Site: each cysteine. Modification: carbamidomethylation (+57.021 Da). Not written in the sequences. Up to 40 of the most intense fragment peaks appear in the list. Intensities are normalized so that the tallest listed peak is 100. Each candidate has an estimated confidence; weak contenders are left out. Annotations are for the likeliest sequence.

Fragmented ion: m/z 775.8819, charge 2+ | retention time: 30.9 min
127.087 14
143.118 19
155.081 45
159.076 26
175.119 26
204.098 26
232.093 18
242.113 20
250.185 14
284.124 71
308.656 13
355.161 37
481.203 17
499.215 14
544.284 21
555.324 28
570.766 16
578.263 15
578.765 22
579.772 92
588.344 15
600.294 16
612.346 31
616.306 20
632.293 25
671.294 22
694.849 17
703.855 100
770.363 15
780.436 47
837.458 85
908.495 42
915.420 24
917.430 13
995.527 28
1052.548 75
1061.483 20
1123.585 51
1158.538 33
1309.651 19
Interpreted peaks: 175.119 [y1], 555.324 [y5], 612.346 [y6], 780.436 [y8], 837.458 [y9], 908.495 [y10], 995.527 [y11], 1052.548 [y12], 1123.585 [y13], 1309.651 [y15], 703.855 [y16++], 242.113 [b3], 499.215 [b6], 694.849 [y16-H2O++], 481.203 [b6-H2O], 127.087 [internal PG-CO], 155.081 [internal PG], 159.076 [internal SA], 284.124 [internal PGE], 355.161 [internal PGEA]
Best candidate: GSPGEAGSAGPAGPP(+15.99)GLR - fair
Precursor neutral mass: 1549.749 Da

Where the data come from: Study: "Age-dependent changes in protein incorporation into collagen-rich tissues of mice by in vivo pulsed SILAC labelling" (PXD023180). The biological material was derived from Mus musculus. Bone/cartilage: DTT/IAA, 4 M GuHCl, trypsin; plasma and cryomilled skin: urea/SDS extraction, methanol/chloroform precipitation, trypsin; C18 SPE. Nano-LC (50 cm EASY-Spray, 60 min gradient) on Orbitrap Fusion Lumos or Q Exactive HF. The sample: treatment: pulsed SILAC heavy lysine diet. The peptides come from proteins digested with trypsin. Fragmented by HCD.